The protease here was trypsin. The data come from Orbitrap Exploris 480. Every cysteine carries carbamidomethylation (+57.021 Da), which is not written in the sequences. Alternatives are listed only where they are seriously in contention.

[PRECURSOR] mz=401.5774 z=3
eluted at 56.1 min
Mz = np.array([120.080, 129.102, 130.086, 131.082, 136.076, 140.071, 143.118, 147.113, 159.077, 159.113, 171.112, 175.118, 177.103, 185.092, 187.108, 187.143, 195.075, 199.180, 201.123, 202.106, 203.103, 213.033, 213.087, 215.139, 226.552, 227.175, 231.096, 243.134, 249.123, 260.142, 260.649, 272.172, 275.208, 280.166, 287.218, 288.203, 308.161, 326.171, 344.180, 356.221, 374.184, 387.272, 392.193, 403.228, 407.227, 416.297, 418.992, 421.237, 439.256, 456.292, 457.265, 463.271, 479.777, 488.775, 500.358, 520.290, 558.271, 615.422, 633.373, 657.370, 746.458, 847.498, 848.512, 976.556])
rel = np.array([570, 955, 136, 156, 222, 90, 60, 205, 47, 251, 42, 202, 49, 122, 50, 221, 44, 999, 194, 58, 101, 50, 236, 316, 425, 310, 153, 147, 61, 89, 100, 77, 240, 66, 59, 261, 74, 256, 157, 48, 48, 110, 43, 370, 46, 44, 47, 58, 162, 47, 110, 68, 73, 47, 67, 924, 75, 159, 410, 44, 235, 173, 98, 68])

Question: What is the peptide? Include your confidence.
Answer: LIETLIGGMKK, probability 0.99

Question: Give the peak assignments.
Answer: y1-H2O = 129.10, y1-NH3 = 130.09, y1 = 147.11, a2 = 199.18, b2 = 227.18, y5++ = 260.65, y2 = 275.21, internal IET-H2O = 326.17, internal IET = 344.18, b3 = 356.22, internal GGMK = 374.18, b4-H2O = 439.26, b4 = 457.27, y4 = 463.27, y9-H2O++ = 479.78, y9++ = 488.78, y5 = 520.29, y6 = 633.37, y7 = 746.46, y9 = 976.56

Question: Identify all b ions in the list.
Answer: b2, b3 and b4.

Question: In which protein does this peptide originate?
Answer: Outer membrane protein beta-barrel domain-containing protein (CBS1_06580, A0ABX5QSJ7), residues 119 to 129.

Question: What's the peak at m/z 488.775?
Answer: The ion y9++ accounts for m/z 488.775: the last 9 residues (ETLIGGMKK), charge 2+.

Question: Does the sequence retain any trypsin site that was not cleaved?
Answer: 1, namely after K10.